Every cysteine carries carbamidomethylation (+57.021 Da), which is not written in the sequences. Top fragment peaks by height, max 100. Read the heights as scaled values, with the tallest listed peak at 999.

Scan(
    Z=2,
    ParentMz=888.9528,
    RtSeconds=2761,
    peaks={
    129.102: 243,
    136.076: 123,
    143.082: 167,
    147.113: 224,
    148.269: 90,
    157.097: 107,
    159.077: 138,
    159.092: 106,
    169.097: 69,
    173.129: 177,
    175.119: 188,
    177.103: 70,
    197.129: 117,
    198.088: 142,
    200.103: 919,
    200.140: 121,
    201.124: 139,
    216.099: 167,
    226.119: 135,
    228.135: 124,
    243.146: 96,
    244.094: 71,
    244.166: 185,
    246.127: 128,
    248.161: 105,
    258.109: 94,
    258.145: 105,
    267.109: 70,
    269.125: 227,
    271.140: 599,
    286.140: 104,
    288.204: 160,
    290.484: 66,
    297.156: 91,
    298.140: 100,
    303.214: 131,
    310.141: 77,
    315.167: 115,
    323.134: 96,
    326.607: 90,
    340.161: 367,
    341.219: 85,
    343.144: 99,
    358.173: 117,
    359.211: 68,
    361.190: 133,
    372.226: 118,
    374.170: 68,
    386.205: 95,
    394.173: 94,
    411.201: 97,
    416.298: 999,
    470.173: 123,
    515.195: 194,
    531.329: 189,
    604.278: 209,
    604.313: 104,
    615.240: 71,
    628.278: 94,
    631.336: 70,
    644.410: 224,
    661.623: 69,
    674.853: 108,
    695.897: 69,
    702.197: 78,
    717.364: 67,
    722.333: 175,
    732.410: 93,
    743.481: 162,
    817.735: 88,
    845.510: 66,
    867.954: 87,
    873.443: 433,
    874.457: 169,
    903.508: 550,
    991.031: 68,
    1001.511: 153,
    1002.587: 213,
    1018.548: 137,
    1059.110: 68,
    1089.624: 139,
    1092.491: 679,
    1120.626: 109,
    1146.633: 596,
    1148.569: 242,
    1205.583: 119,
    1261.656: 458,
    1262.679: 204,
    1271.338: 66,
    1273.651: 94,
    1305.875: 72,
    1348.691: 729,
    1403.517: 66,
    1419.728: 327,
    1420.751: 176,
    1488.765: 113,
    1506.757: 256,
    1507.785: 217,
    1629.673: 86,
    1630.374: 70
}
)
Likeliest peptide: [+43.0058]-VGASASDGSVCVLDLRK [0.99]
Modified residues: carbamylation on the N-terminus | Error: +4.2 ppm | Bonds covered: 16 of 16 | Precursor neutral mass: 1775.891 Da | Stretches of unproven order: none
Ion assignments:
  129.102 y1-H2O
  143.082 b1
  147.113 y1
  159.077 internal-AS
  198.088 internal-GAS-H2O
  200.103 b2
  216.099 internal-GAS
  243.146 a3
  271.140 b3
  303.214 y2
  340.161 b4-H2O
  358.173 b4
  411.201 b5-H2O
  416.298 y3
  531.329 y4
  631.336 y11^2+
  644.410 y5
  674.853 y12^2+
  743.481 y6
  903.508 y7
  1002.587 y8
  1089.624 y9
  1146.633 y10
  1261.656 y11
  1348.691 y12
  1419.728 y13
  1488.765 y14-H2O
  1506.757 y14

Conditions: Sample: Homo sapiens. Conditions of this sample: clinical group: histologically normal; time: adult; material: monocytes; extract: basic reversed-phase peptide fractionation; method: basic reversed-phase fractionation, LTQ Orbitrap Elite; fraction: 10. Protease used: trypsin. Tandem mass spectra were obtained by HCD.